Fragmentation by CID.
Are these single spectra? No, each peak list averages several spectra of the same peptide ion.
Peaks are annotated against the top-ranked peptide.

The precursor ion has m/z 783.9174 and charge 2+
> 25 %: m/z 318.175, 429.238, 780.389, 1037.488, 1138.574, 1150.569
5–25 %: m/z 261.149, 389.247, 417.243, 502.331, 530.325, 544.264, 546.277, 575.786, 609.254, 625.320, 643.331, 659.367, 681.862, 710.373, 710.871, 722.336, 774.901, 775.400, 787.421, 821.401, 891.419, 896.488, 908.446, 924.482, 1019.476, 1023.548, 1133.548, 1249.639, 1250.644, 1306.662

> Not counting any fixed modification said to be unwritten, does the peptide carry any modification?
No modification to report.

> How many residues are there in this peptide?
14 residues.

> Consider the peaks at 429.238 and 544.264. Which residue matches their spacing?
Spacing 115.026 -> aspartate (D), residue mass 115.027.

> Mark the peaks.
* 261.149 = y2
* 429.238 = y4
* 544.264 = y5
* 643.331 = y6
* 780.389 = y7
* 908.446 = y8
* 1037.488 = y9
* 1150.569 = y10
* 575.786 = y10^2
* 1249.639 = y11
* 625.320 = y11^2
* 681.862 = y12^2
* 710.373 = y13^2
* 318.175 = b3
* 417.243 = b4
* 530.325 = b5
* 659.367 = b6
* 787.421 = b7
* 924.482 = b8
* 1023.548 = b9
* 1138.574 = b10
* 1306.662 = b12
* 891.419 = y8-NH3
* 1019.476 = y9-H2O
* 1133.548 = y10-NH3
* 389.247 = a4
* 502.331 = a5
* 896.488 = a8
* 774.901 = p-H2O^2
* 775.400 = p-NH3^2
* 710.871 = y13^2+i
* 1250.644 = y11+i

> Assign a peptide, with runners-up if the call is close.
FGLVIEQHVDPANK, 0.99

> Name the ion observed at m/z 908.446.
m/z 908.446 is identified as y8, representing the last 8 residues (QHVDPANK), charge 1+.